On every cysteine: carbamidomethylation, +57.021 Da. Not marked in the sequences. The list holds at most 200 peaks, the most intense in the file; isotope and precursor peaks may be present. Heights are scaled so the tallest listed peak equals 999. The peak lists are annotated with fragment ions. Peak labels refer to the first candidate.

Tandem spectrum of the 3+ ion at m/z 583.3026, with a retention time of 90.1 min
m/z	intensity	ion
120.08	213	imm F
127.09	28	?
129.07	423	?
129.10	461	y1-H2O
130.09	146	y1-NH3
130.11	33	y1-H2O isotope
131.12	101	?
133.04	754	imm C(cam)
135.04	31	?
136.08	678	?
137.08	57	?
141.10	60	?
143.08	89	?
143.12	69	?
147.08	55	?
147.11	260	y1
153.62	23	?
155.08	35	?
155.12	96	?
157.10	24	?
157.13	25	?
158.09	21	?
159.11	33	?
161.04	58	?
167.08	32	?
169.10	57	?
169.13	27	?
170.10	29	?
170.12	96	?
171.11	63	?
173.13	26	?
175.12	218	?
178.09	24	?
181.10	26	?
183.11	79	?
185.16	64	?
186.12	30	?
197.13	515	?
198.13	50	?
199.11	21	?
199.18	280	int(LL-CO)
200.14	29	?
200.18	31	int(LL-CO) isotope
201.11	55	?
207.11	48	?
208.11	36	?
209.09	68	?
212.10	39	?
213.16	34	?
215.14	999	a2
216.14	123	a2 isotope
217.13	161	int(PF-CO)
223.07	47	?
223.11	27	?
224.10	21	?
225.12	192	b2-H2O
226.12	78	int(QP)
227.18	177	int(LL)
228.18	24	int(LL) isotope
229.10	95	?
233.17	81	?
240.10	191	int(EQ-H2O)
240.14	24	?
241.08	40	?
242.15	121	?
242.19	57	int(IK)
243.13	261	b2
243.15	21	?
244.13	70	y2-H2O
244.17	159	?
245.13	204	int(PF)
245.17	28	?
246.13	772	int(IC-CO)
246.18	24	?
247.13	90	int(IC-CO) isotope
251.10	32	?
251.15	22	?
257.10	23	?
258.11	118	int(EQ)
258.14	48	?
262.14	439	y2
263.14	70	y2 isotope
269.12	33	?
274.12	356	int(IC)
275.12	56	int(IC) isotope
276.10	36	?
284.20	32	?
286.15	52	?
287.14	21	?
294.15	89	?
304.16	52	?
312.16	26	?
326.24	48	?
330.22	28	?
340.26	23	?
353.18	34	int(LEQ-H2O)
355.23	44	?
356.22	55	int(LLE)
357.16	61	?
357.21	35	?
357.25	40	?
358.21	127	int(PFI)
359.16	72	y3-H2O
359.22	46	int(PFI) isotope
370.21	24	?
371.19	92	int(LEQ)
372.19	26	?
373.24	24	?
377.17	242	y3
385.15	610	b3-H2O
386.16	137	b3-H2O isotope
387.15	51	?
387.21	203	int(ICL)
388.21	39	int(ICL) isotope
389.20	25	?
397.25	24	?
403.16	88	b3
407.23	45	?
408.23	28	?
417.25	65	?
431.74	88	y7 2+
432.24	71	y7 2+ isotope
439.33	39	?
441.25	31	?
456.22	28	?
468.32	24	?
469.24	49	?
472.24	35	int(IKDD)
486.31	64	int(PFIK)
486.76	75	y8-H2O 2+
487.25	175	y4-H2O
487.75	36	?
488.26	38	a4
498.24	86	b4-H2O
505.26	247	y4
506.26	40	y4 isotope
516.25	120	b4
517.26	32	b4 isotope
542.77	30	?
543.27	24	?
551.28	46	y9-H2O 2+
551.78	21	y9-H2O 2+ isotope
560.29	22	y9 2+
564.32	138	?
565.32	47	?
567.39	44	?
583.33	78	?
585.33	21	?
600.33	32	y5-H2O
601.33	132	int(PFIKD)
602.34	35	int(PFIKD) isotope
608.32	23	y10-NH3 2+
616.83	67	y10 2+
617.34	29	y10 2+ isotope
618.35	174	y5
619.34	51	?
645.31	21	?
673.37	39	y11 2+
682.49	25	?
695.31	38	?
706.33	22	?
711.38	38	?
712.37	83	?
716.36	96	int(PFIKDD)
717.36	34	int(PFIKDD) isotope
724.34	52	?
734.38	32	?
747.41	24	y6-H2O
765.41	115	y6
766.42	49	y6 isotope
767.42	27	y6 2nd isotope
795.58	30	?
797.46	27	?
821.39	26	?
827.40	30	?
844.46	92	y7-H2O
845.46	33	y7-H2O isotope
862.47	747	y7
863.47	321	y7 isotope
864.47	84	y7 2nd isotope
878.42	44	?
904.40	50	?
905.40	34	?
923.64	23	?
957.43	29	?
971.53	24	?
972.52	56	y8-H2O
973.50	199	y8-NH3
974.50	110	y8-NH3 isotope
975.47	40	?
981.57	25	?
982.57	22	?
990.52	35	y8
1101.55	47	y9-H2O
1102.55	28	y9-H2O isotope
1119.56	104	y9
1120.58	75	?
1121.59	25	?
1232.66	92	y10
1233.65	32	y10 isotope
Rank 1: EICLLEQPFIKDDK (prob. 99%)
Modified residues: only the fixed ones
Formula: C78H126N18O25S
Mass error: -0.1 ppm
Matched intensity: 65%
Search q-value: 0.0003
Precursor neutral mass: 1746.886 Da
Residues the ladder does not order: E1-I2

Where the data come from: The sample: organism: Clostridium kluyveri-dominated enrichment culture; material: cell pellet; medium: mineral medium. The protease used was trypsin. How were the spectra acquired? On Q Exactive, using HCD.